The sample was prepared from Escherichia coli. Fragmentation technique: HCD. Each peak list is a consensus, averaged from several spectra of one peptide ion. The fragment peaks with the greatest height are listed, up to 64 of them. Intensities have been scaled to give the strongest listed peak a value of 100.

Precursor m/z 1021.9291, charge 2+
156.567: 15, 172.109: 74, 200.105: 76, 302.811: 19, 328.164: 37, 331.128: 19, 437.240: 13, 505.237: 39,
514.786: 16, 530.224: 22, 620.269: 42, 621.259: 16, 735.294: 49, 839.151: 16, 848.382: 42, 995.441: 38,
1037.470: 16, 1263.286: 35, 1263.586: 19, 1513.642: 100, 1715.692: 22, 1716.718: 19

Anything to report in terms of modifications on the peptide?
Yes: carbamidomethylation on the N-terminus and carbamidomethylation on C8.

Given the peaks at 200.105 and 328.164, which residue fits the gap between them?
The gap comes to 128.059. The residue that fits is glutamine (Q), residue mass 128.059.

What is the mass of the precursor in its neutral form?
With 1.00728 as the proton mass, (m/z − 1.00728) × 2 = 2041.844 Da.

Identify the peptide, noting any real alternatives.
(+57.02)-AAQSDPNC(+57.02)FFIDDENSR [0.99]

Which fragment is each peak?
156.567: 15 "?", 172.109: 74 "a2", 200.105: 76 "b2", 302.811: 19 "?", 328.164: 37 "b3", 331.128: 19 "internal QSD", 437.240: 13 "?", 505.237: 39 "y4",
514.786: 16 "?", 530.224: 22 "b5", 620.269: 42 "y5", 621.259: 16 "?", 735.294: 49 "y6", 839.151: 16 "?", 848.382: 42 "y7", 995.441: 38 "y8",
1037.470: 16 "?", 1263.286: 35 "?", 1263.586: 19 "?", 1513.642: 100 "y12", 1715.692: 22 "y14", 1716.718: 19 "y14 iso1"

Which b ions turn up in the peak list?
b2, b3 and b5.

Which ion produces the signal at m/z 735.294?
At m/z 735.294 the ion is y6, which denotes the last 6 residues (DDENSR), charge 1+.

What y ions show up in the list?
y4, y5, y6, y7, y8, y12 and y14.

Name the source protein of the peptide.
D-serine dehydratase (dsdA, P00926), residues 226 to 242.